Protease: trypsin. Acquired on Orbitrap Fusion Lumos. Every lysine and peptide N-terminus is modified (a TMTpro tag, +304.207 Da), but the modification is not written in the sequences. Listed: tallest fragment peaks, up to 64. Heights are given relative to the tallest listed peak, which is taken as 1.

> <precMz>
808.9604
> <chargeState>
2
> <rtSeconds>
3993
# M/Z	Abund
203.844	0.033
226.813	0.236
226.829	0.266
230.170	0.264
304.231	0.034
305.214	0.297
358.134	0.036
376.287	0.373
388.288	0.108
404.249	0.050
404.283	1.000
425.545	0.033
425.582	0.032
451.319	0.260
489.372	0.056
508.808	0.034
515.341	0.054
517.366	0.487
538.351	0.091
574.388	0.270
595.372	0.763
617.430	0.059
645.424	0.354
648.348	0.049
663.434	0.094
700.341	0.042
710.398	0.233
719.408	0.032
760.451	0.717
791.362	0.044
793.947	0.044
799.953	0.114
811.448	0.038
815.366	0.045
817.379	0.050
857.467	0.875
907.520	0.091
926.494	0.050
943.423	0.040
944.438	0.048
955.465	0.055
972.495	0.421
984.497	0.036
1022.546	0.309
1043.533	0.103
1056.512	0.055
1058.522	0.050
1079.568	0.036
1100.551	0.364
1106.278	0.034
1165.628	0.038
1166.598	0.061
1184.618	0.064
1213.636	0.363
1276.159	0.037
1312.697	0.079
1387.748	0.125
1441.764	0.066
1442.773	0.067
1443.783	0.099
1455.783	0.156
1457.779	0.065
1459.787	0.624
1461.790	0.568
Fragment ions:
y1 +K 451.319
y2 +S 538.351
y3 +G 595.372
y4 +D 710.398
y5 +F 857.467
y6 +N[+0.9840] 972.495
y7 +A 1043.533
y8 +G 1100.551
y9 +L 1213.636
b1 +V 404.283
b2 +L 517.366
b3 +G 574.388
b4 +A 645.424
b5 +N[+0.9840] 760.451
b6 +F 907.520
b7 +D 1022.546
b8 +G 1079.568
b9 +S 1166.598
y6-NH3 955.465
a1 376.287
a2 489.372
a4 617.430
p-H2O^2 799.953
cleaved tag 305.214
Leading candidate: VLGAN[+0.9840]FDGSK, probability 0.99
PTMs: deamidation on N5
Theoretical neutral mass: 1615.9067 Da
Precursor error: -0.3 ppm
Intensity explained: 66%
Precursor neutral mass: 1615.906 Da